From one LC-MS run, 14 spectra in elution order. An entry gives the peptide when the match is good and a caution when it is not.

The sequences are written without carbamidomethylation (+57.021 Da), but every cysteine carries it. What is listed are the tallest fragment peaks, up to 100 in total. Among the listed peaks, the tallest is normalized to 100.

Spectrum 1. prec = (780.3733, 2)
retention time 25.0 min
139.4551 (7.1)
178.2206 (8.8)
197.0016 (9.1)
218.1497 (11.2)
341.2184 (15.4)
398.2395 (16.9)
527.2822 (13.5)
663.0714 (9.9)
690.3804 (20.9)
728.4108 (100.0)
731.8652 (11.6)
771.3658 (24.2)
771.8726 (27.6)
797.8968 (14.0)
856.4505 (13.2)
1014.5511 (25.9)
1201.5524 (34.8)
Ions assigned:
ion	m/z
y(3)	341.2184
y(4)	398.2395
y(5)	527.2822
prec-H2O 2+	771.3658
prec-H2O 2+ iso1	771.8726
y(11)	1201.5524
Candidate peptides:
- ETKSEETLDEGPPK 0.90
Formula: C65H106N16O28

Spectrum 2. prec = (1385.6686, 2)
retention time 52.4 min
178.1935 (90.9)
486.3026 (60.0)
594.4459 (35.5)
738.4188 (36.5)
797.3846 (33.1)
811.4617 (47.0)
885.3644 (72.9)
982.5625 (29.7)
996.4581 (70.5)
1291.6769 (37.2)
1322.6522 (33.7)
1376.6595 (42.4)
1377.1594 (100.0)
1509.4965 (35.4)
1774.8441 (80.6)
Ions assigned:
ion	m/z
y(4)	486.3026
y(7)	811.4617
b(10)	996.4581
y(11)	1291.6769
prec-H2O 2+	1376.6595
prec-NH3 2+	1377.1594
y(15)	1774.8441
Candidate peptides:
- KPEASGPEAEPCPELHTEPVEPLTR 0.60

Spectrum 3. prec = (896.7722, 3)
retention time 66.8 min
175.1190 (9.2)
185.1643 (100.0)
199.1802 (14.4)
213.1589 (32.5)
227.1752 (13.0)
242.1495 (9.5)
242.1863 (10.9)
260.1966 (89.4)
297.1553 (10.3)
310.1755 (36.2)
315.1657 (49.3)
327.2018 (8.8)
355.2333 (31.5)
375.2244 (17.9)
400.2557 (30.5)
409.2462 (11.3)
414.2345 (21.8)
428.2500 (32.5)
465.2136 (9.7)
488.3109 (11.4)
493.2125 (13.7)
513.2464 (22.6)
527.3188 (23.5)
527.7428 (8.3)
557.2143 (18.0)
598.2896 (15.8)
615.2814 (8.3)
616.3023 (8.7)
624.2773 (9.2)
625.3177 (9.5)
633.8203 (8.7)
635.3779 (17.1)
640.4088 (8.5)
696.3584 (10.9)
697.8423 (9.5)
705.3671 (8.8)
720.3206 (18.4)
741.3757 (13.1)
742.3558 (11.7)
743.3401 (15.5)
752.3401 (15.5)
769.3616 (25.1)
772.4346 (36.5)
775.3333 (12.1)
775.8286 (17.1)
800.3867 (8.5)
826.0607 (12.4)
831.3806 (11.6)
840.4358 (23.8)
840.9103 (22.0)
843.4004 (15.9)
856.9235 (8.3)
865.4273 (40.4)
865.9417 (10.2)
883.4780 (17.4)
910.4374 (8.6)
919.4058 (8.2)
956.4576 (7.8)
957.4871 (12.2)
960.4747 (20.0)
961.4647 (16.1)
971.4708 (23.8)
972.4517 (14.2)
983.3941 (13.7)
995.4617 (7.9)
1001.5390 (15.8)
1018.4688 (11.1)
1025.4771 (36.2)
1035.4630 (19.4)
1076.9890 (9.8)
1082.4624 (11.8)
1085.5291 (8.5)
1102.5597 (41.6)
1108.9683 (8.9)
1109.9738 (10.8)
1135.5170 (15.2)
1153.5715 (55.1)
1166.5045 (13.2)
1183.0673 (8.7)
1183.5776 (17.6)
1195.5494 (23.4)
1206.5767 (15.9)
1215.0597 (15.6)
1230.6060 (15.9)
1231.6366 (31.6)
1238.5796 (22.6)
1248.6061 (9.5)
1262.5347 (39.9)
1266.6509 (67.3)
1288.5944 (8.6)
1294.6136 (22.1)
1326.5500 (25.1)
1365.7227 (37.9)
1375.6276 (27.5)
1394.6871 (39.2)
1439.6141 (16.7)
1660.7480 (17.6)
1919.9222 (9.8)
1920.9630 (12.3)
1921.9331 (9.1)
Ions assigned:
ion	m/z
a(2)	185.1643
b(2)	213.1589
y(2)-H2O	242.1863
y(2)	260.1966
y(3)	375.2244
y(4)	488.3109
int HFID	513.2464
b(13) 2+	598.2896
b(6)-NH3	615.2814
y(5)	635.3779
y(11) 2+	697.8423
b(7)-CH4SO	705.3671
b(7)-NH3	752.3401
b(7)	769.3616
y(6)	772.4346
y(23) 3+	826.0607
y(7)-NH3	883.4780
y(18) 2+	960.4747
y(8)	1001.5390
b(20)-H2O 2+	1018.4688
b(13)	1195.5494
y(23)-CH4SO 2+	1206.5767
b(23) 2+	1215.0597
y(10)	1231.6366
y(23) 2+	1238.5796
b(14)	1294.6136
y(11)	1394.6871
y(18)	1919.9222
Candidate peptides:
- LVSGM(ox)QHPGSAGGVYETTQHFIDIK 0.90
Formula: C118H182N32O38S

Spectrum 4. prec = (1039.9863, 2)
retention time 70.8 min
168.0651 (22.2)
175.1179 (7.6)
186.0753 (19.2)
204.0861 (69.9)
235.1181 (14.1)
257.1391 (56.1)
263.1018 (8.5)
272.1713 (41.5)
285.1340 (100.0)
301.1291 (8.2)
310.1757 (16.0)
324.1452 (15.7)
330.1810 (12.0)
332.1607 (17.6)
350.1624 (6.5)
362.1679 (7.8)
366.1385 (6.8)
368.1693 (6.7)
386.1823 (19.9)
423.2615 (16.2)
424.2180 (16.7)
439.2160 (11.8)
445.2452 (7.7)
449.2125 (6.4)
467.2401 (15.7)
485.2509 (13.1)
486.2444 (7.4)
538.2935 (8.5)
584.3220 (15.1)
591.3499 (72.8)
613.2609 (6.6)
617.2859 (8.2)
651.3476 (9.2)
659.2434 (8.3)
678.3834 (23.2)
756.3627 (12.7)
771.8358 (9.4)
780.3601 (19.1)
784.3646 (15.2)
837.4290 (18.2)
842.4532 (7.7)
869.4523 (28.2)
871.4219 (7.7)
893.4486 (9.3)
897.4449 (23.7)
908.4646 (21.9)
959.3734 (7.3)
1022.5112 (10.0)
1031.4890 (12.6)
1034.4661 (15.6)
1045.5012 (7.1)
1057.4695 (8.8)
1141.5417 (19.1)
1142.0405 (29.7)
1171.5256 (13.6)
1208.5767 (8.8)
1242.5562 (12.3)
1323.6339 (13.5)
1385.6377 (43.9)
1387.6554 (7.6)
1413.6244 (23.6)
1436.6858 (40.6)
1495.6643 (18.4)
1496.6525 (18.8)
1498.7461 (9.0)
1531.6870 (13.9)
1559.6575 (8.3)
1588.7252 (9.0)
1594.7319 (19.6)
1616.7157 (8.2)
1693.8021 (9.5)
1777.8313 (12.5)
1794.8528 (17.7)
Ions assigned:
ion	m/z
a(2)	257.1391
b(2)	285.1340
y(2)	310.1757
b(3)-H2O	368.1693
b(3)	386.1823
y(3)	424.2180
b(4)-H2O	467.2401
b(4)	485.2509
b(5)	584.3220
y(5)	651.3476
b(7)	756.3627
b(13) 2+	771.8358
y(6)	837.4290
y(7)	908.4646
prec-NH3 2+	1031.4890
b(9)	1034.4661
b(10)	1171.5256
y(9)	1208.5767
b(11)	1242.5562
y(10)	1323.6339
y(12)	1495.6643
y(13)	1594.7319
y(14)	1693.8021
y(15)-NH3	1777.8313
y(15)	1794.8528
Candidate peptides:
- HFTVVGDDYHAWNINYK 0.99
Formula: C97H131N25O27

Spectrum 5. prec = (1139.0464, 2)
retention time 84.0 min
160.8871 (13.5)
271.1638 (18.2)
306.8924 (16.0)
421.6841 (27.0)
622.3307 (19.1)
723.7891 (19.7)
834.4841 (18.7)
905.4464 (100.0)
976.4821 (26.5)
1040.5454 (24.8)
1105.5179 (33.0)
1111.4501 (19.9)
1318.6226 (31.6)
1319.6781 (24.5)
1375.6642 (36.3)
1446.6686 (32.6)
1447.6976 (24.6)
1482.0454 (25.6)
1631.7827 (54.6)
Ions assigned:
ion	m/z
y(5)	622.3307
y(8)	905.4464
y(9)	976.4821
y(10)	1105.5179
y(12)	1318.6226
y(13)	1375.6642
y(14)	1446.6686
y(17)	1631.7827
Candidate peptides:
- GLGAAEFGGAAGNVEAPGETFAQR 0.90
Formula: C98H149N29O34

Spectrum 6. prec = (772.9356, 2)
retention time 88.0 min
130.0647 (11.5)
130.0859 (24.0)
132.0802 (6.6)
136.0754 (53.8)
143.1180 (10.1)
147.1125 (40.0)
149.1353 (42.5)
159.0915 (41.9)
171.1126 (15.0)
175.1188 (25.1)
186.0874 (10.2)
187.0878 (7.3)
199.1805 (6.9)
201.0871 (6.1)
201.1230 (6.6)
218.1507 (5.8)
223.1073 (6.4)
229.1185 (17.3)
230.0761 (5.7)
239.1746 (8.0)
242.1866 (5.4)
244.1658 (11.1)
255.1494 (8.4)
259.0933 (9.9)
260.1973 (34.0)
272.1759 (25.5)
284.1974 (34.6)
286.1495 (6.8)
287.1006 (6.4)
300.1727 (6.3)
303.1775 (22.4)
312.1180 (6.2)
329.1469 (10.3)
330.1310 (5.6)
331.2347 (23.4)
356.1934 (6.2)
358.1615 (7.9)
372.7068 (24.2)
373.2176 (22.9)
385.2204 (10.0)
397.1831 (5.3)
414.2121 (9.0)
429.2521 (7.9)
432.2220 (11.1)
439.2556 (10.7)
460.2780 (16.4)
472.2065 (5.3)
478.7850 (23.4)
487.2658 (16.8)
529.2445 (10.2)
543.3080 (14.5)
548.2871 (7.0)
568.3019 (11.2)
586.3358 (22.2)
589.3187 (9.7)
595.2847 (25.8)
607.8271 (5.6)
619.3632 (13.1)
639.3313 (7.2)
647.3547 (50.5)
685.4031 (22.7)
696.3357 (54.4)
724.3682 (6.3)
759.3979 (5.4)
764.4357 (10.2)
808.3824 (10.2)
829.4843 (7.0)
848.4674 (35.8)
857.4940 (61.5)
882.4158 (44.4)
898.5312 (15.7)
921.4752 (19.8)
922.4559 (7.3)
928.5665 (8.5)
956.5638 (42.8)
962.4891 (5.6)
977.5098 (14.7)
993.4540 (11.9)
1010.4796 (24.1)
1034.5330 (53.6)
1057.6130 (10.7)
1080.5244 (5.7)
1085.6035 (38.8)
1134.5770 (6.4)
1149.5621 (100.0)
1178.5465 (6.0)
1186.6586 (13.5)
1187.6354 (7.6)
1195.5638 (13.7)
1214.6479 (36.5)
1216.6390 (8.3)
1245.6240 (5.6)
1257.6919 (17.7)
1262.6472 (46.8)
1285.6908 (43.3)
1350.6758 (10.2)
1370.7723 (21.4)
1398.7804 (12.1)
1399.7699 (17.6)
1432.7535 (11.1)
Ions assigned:
ion	m/z
y(1)-NH3	130.0859
immonium Y	136.0754
y(1)	147.1125
y(2)-H2O	242.1866
y(2)	260.1973
int EEA-H2O	312.1180
int EEA	330.1310
y(3)	331.2347
int VEE	358.1615
b(6) 2+	372.7068
b(3)	385.2204
b(7) 2+	429.2521
int PLVE	439.2556
y(4)	460.2780
b(8) 2+	478.7850
b(9) 2+	543.3080
b(4)	548.2871
int PLVEE	568.3019
y(5)	589.3187
b(10) 2+	607.8271
a(5)	619.3632
b(5)	647.3547
prec-NH3 2+	764.4357
b(7)	857.4940
y(8)	898.5312
a(8)	928.5665
b(8)	956.5638
a(9)	1057.6130
b(9)	1085.6035
a(10)	1186.6586
b(10)	1214.6479
a(11)	1257.6919
b(11)	1285.6908
y(12)-H2O	1370.7723
b(12)	1398.7804
Candidate peptides:
- RVEYVPLVEEALK 0.99
Formula: C71H117N17O21
Probably co-isolated: IGIIDGEYVVNPTR, charge 2, m/z 773.42; its peaks: b(2) 171.1126, y(1) 175.1188, b(3) 284.1974, y(4) 487.2658, y(5) 586.3358, y(6) 685.4031, y(7) 848.4674, y(8) 977.5098, y(9) 1034.5330, y(10) 1149.5621, y(11) 1262.6472, y(13) 1432.7535

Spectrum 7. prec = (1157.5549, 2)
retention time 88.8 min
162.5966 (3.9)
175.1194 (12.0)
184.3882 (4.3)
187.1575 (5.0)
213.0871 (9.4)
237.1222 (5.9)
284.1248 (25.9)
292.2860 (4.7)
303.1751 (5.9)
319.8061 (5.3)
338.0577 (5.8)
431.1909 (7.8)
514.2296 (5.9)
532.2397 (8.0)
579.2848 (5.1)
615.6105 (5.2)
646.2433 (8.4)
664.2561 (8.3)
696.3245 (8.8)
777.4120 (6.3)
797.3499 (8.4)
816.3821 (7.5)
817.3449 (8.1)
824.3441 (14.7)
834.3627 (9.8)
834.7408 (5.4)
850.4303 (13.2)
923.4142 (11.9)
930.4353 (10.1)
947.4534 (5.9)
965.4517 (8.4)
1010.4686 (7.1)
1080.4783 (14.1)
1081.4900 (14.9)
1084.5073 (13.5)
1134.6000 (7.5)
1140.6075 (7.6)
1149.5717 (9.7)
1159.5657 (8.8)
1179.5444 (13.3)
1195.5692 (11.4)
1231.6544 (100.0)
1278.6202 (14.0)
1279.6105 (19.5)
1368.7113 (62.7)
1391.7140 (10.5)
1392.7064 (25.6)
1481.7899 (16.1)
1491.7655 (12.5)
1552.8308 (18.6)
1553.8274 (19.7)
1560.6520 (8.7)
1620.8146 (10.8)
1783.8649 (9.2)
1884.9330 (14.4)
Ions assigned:
ion	m/z
b(2)	213.0871
b(3)	284.1248
b(4)	431.1909
b(5)-H2O	514.2296
b(5)	532.2397
b(7)	824.3441
y(8)	850.4303
b(8)	923.4142
y(9)-H2O	947.4534
y(9)	965.4517
y(10)	1080.4783
y(10) iso1	1081.4900
b(20) 2+	1084.5073
y(11)	1179.5444
y(12)	1278.6202
y(13)	1391.7140
Candidate peptides:
- DPAFTYEVIVVDDGSKDQTSK 0.99
Formula: C101H156N24O38

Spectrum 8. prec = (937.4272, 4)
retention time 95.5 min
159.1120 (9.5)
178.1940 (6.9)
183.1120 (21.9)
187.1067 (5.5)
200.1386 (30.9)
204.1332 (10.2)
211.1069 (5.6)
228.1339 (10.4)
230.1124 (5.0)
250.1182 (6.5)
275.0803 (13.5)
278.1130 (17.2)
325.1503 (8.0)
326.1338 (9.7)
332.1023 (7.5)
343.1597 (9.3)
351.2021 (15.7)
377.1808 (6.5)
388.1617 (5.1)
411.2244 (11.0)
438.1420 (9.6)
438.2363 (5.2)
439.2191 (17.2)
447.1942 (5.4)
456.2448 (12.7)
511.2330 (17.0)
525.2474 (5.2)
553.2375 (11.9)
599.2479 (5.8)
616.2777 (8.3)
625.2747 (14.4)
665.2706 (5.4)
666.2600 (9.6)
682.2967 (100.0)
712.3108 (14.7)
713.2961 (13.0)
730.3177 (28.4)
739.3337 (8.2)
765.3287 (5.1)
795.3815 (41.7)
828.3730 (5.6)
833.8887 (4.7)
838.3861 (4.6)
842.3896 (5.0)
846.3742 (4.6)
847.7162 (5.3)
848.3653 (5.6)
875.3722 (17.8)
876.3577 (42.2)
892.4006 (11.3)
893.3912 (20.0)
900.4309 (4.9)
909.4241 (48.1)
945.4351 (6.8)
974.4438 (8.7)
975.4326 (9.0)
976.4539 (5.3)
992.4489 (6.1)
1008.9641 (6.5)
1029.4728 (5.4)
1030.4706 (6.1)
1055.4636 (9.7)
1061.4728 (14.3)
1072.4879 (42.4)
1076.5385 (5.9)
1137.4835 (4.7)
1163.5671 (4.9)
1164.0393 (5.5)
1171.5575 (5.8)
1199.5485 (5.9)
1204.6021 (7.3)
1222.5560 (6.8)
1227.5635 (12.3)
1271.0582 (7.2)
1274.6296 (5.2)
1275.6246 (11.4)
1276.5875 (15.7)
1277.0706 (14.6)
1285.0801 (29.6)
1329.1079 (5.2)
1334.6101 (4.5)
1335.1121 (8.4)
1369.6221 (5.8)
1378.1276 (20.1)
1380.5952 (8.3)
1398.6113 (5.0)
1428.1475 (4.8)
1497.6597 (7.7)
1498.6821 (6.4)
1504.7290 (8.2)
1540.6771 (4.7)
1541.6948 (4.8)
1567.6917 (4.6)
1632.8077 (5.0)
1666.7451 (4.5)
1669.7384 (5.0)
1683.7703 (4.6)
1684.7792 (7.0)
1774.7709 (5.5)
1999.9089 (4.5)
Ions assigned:
ion	m/z
a(2)	183.1120
y(2)-NH3	187.1067
int NI-CO	200.1386
y(2)	204.1332
b(2)	211.1069
int NI	228.1339
int GAT	230.1124
int NY-CO	250.1182
int CN	275.0803
int NY	278.1130
b(3)	326.1338
int GNC	332.1023
y(3)	351.2021
int NYV	377.1808
int LCN	388.1617
a(4)	411.2244
int CNY	438.1420
b(4)	439.2191
y(4)	511.2330
b(5)	599.2479
y(5)	625.2747
y(6)-NH3	665.2706
y(6)	682.2967
b(6)	713.2961
y(7)	795.3815
b(16)-NH3 2+	848.3653
b(7)	876.3577
b(25) 3+	892.4006
y(8)	909.4241
b(8)	975.4326
y(18)-H2O 2+	1008.9641
y(9)-NH3	1055.4636
y(9)	1072.4879
y(21)-NH3 2+	1164.0393
y(10)	1171.5575
y(22)-NH3 2+	1199.5485
y(23)-H2O 2+	1227.5635
y(24)-NH3 2+	1285.0801
b(25)-H2O 2+	1329.1079
y(25)-NH3 2+	1334.6101
y(25)-NH3 2+ iso1	1335.1121
y(26)-NH3 2+	1378.1276
y(14)-H2O	1540.6771
y(15)-H2O	1669.7384
Candidate peptides:
- (pyro)-QVDLCNYVSVNGATAHPHIENDGTVYNIGNCFGK 0.99
Formula: C161H240N46O54S2

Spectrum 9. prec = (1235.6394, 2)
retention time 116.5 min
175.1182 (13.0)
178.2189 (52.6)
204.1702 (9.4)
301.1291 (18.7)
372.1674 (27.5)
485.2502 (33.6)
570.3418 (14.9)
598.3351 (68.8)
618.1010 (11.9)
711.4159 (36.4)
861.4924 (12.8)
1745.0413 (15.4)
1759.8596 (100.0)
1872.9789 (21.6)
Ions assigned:
ion	m/z
y(1)	175.1182
b(2)	301.1291
b(3)	372.1674
b(4)	485.2502
a(5)	570.3418
b(5)	598.3351
b(6)	711.4159
y(9)	861.4924
y(18)	1759.8596
y(19)	1872.9789
Candidate peptides:
- YHALLIPSCPGALTDLASSGSLAR 0.90
Formula: C108H176N30O34S

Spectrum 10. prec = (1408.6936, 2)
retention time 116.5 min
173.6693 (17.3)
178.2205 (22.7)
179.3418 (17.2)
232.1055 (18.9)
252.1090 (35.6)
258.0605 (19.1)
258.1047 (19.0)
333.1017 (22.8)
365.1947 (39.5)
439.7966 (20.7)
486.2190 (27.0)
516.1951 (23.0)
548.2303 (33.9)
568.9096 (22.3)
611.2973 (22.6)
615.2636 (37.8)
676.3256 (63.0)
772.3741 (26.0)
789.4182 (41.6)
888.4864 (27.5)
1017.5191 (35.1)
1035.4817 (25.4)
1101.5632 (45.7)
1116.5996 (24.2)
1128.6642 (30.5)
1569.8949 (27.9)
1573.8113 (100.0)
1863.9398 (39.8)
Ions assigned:
ion	m/z
b(4)	486.2190
int EEQE	516.1951
y(5)	548.2303
b(5)	615.2636
y(6)	676.3256
y(7)-NH3	772.3741
y(7)	789.4182
y(8)	888.4864
y(9)	1017.5191
y(20) 2+	1101.5632
y(10)	1116.5996
y(14)	1573.8113
Candidate peptides:
- VEEQEPELTSTPNFVVEVIKNDDGK 0.90
Formula: C122H194N30O46

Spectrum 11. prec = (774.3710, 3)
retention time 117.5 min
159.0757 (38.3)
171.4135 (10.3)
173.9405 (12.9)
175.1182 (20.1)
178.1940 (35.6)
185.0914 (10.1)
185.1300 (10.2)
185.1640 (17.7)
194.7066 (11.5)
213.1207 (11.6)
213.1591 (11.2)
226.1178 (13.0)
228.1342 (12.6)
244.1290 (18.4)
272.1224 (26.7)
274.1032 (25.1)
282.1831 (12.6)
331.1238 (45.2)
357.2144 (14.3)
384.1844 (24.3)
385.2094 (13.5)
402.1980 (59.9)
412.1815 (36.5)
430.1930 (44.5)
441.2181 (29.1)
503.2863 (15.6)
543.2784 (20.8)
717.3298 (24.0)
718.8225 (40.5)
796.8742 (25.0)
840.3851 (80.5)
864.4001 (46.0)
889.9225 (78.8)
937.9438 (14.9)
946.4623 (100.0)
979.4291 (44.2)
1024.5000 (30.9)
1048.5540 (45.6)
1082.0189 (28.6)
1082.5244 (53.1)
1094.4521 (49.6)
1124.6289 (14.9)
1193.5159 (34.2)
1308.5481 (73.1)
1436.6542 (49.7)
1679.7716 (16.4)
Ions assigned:
ion	m/z
b(2)	159.0757
y(1)	175.1182
int VI-CO	185.1640
int VI	213.1591
int KD	244.1290
int DGV	272.1224
b(3)	274.1032
b(4)	331.1238
int IVSG	357.2144
int DGVI	385.2094
a(5)	402.1980
b(5)-H2O	412.1815
b(5)	430.1930
y(3)	441.2181
b(6)	543.2784
y(5)	717.3298
y(11) 2+	718.8225
y(13) 2+	796.8742
y(14) 2+	840.3851
y(6)	864.4001
y(15) 2+	889.9225
y(16)-NH3 2+	937.9438
y(16) 2+	946.4623
y(7)	979.4291
y(18) 2+	1024.5000
y(19) 2+	1082.0189
y(19) 2+ iso1	1082.5244
y(8)	1094.4521
y(9)	1193.5159
y(10)	1308.5481
y(11)	1436.6542
y(14)	1679.7716
Candidate peptides:
- SADGVIVSGVKDVDDFFEHER 0.99
Formula: C101H153N27O36

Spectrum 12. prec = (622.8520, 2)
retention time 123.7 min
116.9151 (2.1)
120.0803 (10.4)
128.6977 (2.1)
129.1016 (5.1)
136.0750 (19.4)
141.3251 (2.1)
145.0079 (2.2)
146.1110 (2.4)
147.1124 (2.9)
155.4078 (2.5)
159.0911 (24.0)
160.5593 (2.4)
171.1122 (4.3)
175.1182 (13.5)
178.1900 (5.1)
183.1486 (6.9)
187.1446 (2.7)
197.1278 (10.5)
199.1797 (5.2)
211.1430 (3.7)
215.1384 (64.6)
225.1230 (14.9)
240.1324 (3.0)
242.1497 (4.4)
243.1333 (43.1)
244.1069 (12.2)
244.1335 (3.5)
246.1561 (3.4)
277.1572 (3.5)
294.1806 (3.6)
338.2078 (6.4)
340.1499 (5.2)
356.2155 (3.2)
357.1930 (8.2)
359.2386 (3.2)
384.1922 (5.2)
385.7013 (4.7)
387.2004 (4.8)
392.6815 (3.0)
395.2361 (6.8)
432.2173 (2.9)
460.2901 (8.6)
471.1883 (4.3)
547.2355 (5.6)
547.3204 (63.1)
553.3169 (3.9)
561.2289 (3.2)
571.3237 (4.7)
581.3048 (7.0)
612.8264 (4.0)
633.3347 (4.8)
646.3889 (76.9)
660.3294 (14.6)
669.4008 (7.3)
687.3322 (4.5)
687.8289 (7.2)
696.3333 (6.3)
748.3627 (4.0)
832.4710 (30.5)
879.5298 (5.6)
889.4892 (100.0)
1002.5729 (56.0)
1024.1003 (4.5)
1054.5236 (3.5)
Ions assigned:
ion	m/z
immonium W	159.0911
int LG	171.1122
y(1)	175.1182
a(2)	215.1384
b(2)-H2O	225.1230
b(2)	243.1333
int GW	244.1069
y(2)	246.1561
b(3)-H2O	338.2078
b(3)	356.2155
int LGW	357.1930
y(3)	359.2386
b(4)-H2O	395.2361
y(4)	460.2901
y(5)	547.3204
b(5)-H2O	581.3048
y(6)	646.3889
y(7)	832.4710
y(8)	889.4892
y(9)	1002.5729
Candidate peptides:
- ELLGWVSTLAR 0.99
Formula: C57H93N15O16

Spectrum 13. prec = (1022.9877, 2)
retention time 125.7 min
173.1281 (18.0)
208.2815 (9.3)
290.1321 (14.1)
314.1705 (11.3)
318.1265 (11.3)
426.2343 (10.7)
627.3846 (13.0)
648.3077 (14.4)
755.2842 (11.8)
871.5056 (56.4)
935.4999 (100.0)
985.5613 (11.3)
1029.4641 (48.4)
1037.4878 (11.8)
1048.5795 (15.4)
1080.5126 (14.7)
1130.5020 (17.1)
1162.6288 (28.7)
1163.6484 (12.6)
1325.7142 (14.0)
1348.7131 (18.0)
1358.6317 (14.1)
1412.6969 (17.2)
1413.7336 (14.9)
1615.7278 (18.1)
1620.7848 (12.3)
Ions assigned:
ion	m/z
a(2)	173.1281
y(6)-CH4SO	627.3846
y(8)-CH4SO	871.5056
y(8)	935.4999
y(9)	1048.5795
y(10)	1162.6288
y(11)	1325.7142
y(12)	1412.6969
Candidate peptides:
- SLDGMESYNLPFGM(ox)NIIK 0.90
Formula: C90H141N21O29S2

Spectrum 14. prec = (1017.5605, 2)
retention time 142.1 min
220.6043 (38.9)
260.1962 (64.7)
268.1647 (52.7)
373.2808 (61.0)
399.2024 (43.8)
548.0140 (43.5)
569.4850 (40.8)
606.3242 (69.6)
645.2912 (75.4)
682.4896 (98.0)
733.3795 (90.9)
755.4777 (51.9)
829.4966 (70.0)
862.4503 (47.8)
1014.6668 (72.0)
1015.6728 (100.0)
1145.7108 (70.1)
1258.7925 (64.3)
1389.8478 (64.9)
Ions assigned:
ion	m/z
y(2)	260.1962
int PGL	268.1647
y(3)	373.2808
b(6)	645.2912
y(6)	682.4896
y(9)	1014.6668
y(10)	1145.7108
y(11)	1258.7925
y(12)	1389.8478
Candidate peptides:
- FDDPGLMLMGFKPLVLLK 0.90
Formula: C97H156N20O23S2

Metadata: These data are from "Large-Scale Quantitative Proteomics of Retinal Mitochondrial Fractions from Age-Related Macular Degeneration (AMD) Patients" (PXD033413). The biological material was derived from Homo sapiens. Conditions of this sample: material: retinal pigment epithelium, organelle-enriched fraction; clinical group: no AMD (Minnesota Grading System stage 1). The protease used was trypsin. Instrument: Orbitrap Fusion Lumos.